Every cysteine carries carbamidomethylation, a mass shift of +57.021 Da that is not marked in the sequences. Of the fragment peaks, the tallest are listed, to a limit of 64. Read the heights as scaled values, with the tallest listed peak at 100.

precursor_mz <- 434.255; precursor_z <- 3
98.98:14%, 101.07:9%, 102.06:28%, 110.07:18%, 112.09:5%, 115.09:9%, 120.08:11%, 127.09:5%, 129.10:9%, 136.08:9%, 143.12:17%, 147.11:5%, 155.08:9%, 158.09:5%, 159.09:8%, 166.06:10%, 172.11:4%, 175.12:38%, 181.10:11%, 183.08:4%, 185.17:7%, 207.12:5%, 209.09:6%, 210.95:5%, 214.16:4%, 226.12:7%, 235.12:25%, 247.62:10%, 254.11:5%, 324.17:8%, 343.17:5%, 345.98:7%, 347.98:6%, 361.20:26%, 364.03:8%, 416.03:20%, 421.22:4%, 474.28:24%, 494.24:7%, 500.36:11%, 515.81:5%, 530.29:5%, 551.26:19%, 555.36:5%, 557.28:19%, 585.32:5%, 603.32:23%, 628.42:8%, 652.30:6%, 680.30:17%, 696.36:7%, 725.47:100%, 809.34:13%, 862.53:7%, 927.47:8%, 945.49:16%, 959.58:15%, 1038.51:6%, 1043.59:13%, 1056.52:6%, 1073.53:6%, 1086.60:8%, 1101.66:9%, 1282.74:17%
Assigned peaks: 175.12 [y1 +R], 500.36 [y4 +LLV], 628.42 [y5 +Q], 725.47 [y6 +P], 862.53 [y7 +H], 959.58 [y8 +P], 515.81 [y9++ +A], 1101.66 [y10 +A], 158.09 [y1-NH3], 183.08 [b2-NH3], 254.11 [b3-NH3], 324.17 [b4-H2O], 421.22 [b5-H2O], 101.07 [a1], 172.11 [a2], 110.07 [immonium H], 112.09 [immonium R-NH3]
Sequence: QAAAPHPQLLVR - 99%
PTMs: none
Monoisotopic mass: 1299.7412 Da
Explained intensity: 33%
Cleavages seen: 8 of 11
Protein's organism: Pseudomonas aeruginosa
Order taken from the database: Q1-A2, L9-V11

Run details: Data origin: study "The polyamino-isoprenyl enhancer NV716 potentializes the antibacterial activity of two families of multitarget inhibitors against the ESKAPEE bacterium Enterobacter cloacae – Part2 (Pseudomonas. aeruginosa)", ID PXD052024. Species sampled: Pseudomonas aeruginosa BWHPSA046. The sample: strain: PAO1; material: total cell lysate; extract: streptavidin enrichment of desthiobiotin-clicked proteins. Peptides were produced with trypsin as the protease. Acquisition instrument: Q Exactive Plus. Fragment m/z values are singly charged equivalents where a charge could be assigned, and as recorded otherwise.